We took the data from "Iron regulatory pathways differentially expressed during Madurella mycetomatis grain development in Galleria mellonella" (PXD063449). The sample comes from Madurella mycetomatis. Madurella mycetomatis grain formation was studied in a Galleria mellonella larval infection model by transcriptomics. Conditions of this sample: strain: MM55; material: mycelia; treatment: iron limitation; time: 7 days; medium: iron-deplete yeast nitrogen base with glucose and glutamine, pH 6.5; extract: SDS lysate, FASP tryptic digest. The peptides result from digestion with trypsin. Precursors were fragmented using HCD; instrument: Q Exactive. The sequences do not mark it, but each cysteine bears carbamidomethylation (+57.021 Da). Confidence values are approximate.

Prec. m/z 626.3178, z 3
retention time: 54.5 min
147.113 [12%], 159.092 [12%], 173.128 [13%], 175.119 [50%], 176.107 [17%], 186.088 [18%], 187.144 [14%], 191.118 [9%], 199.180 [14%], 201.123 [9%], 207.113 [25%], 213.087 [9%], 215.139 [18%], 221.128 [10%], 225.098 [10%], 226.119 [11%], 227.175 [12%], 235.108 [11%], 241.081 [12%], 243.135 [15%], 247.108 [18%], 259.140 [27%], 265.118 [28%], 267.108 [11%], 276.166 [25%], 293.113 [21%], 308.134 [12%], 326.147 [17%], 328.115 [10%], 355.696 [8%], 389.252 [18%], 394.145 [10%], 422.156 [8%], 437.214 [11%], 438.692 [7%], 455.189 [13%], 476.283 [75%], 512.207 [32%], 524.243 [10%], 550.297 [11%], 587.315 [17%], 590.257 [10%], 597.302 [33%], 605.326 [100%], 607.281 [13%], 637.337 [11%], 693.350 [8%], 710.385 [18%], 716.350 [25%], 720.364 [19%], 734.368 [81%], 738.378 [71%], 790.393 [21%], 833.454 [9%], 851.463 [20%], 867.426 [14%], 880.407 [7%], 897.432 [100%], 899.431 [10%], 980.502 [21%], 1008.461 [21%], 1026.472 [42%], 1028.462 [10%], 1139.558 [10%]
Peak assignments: 175.12 = y1 +R, 276.17 = y2 +T, 389.25 = y3 +L, 476.28 = y4 +S, 605.33 = y5 +E, 734.37 = y6 +E, 897.43 = y7 +Y, 1026.47 = y8 +E, 1139.56 = y9 +L, 326.15 = b3 +TSH, 455.19 = b4 +E, 512.21 = b5 +G, 738.38 = b7 +LL, 851.46 = b8 +L, 980.50 = b9 +E, 259.14 = y2-NH3, 587.32 = y5-H2O, 880.41 = y7-NH3, 1008.46 = y8-H2O, 308.13 = b3-H2O, 607.28 = b6-H2O, 720.36 = b7-H2O, 833.45 = b8-H2O, 710.39 = a7, 173.13 = int(SL-CO), 187.14 = int(LT-CO), 199.18 = int(LL-CO), 201.12 = int(SL), 215.14 = int(LT), 225.10 = int(SH), 227.18 = int(LL), 243.14 = int(LE), 265.12 = int(EY-CO), 267.11 = int(HE), 293.11 = int(EY), 422.16 = int(EYE), 437.21 = int(HEGL)
Putative IDs:
* TSHEGLLLEYEESLTR | high, 90%
Molecular formula: C81H129N21O30
Monoisotopic mass: 1875.9214 Da
Precursor mass error: +5.4 ppm
Explained intensity: 73%
Backbone bonds with an ion: 12 of 15
Protein: Phospho-2-dehydro-3-deoxyheptonate aldolase (MMYC01_200240, A0A175WHE6)
Organism: Madurella mycetomatis
Neutral mass: 1875.932 Da
Peptide ends: one end was not made by the enzyme
Order taken from the database: T1-H3